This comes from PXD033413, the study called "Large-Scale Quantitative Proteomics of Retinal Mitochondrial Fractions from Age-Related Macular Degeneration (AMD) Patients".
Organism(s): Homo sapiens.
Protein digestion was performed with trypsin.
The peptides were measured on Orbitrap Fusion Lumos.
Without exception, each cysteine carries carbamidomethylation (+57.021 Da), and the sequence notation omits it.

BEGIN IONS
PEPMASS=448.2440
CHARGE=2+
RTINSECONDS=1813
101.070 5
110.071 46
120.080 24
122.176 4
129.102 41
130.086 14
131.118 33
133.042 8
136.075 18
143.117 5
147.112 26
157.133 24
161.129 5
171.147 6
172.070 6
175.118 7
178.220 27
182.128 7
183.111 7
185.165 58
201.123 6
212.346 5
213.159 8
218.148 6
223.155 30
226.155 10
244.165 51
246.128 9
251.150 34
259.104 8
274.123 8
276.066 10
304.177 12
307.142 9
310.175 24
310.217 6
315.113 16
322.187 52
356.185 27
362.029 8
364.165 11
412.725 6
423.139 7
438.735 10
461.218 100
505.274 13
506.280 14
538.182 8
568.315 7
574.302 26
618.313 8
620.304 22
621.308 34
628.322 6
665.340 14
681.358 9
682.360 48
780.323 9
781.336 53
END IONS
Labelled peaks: 110.071 -> immonium H; 129.102 -> y1-H2O; 130.086 -> y1-NH3; 133.042 -> immonium C(cam); 147.112 -> y1; 157.133 -> a2; 304.177 -> b3-H2O; 307.142 -> y2; 315.113 -> PGC internal; 322.187 -> b3; 356.185 -> y6++; 364.165 -> y3; 412.725 -> y7++; 461.218 -> y4; 574.302 -> y5
Potential peptides:
1) ALHIPGCK [very strong]
PTMs: only the fixed ones; Molecular formula: C39H66N12O10S; Error: -1.2 ppm; Matched intensity: 37%; Source protein: 1-phosphatidylinositol 4,5-bisphosphate phosphodiesterase epsilon-1 (PLCE1, Q9P212); Residues: 694-701; Species: Homo sapiens; Stretches of unproven order: none